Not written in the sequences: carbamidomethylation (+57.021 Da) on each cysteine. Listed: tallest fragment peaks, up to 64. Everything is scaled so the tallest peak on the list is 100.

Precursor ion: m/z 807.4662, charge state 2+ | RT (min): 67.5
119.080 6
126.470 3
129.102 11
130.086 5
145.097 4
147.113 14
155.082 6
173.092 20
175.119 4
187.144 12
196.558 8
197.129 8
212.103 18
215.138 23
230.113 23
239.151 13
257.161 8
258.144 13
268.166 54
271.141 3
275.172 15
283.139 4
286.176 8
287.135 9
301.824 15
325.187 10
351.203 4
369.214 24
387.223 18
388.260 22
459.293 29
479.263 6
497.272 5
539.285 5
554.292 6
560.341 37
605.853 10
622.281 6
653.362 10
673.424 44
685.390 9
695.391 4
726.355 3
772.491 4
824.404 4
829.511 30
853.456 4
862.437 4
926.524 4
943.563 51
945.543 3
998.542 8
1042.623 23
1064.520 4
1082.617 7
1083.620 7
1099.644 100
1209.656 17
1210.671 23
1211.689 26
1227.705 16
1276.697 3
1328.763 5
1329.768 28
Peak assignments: 147.113 y1+ +K | 275.172 y2+ +Q | 388.260 y3+ +L | 459.293 y4+ +A | 560.341 y5+ +T | 673.424 y6+ +L | 772.491 y7+ +V | 829.511 y8+ +G | 943.563 y9+ +N | 1042.623 y10+ +V | 1099.644 y11+ +G | 1227.705 y12+ +Q | 1328.763 y13+ +T | 173.092 b2+ +AT | 286.176 b3+ +L | 387.223 b4+ +T | 129.102 y1-H2O+ | 130.086 y1-NH3+ | 257.161 y2-H2O+ | 258.144 y2-NH3+ | 926.524 y9-NH3+ | 1082.617 y11-NH3+ | 1210.671 y12-NH3+ | 155.082 b2-H2O+ | 268.166 b3-H2O+ | 369.214 b4-H2O+ | 497.272 b5-H2O+ | 554.292 b6-H2O+ | 653.362 b7-H2O+ | 1209.656 b13-NH3+ | 145.097 a2+ | 187.144 int(TL-CO) | 197.129 int(TL-H2O) | 212.103 int(TQ-H2O) | 215.138 int(TL) | 230.113 int(TQ) | 271.141 int(GVN) | 287.135 int(TQG) | 1083.620 y11-NH3+ 13C
Hits:
1. ATLTQGVNGVLTALQK, probability 99%
Monoisotopic mass: 1612.9148 Da | Mass error: +1.9 ppm | Explained intensity: 79% | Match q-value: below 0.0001 | Protein match: Uncharacterized protein (SMACR_01474, A0A8S8ZUC3) | Protein positions: 891-906 | Taxon: Sordaria macrospora

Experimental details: Species of origin: Sordaria macrospora. The sample: strain: R19027 (wild type); genotype: wild type; genome: PRJNA391581; material: mycelium; time: 7 days; medium: BMM liquid medium; method: trypsin digestion, pH 8. Peptides were produced with trypsin as the protease.